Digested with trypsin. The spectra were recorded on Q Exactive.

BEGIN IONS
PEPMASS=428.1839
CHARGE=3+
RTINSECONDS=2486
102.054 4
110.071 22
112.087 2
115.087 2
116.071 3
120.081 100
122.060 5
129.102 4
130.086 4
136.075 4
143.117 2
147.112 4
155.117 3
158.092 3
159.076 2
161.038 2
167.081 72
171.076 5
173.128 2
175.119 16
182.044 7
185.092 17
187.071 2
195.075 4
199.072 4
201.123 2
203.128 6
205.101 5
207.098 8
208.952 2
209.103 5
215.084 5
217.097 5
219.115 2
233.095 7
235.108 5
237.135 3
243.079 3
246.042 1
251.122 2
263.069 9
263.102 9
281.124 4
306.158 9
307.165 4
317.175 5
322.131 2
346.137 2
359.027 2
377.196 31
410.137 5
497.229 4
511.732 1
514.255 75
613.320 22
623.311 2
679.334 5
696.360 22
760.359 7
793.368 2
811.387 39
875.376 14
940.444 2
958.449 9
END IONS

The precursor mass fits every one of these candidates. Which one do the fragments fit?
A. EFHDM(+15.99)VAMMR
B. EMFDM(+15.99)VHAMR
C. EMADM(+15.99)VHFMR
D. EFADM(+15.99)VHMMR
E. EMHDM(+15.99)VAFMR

EMFDM(+15.99)VHAMR, option B. Looking at matched b and y ions, we get 2 for A, 9 for B, 3 for C, 2 for D and 3 for E.

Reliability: 0.99
Ions assigned:
mz,ion
120.081,immonium F
514.255,y4+
811.387,y7-CH4SO+
377.196,y3+
613.320,y5+
696.360,y6-CH4SO+
110.071,immonium H
175.119,y1+
875.376,y7+
263.069,int DM(+15.99)
958.449,y8-CH4SO+
263.102,int FD
306.158,y2+
233.095,a2+
760.359,y6+
209.103,int HA
410.137,int FDM(+15.99)
235.108,int FD-CO
102.054,a1+
497.229,y4-NH3+
307.165,y5++
243.079,b2-H2O+
158.092,y1-NH3+
237.135,int VH
112.087,immonium R-NH3
511.732,y8++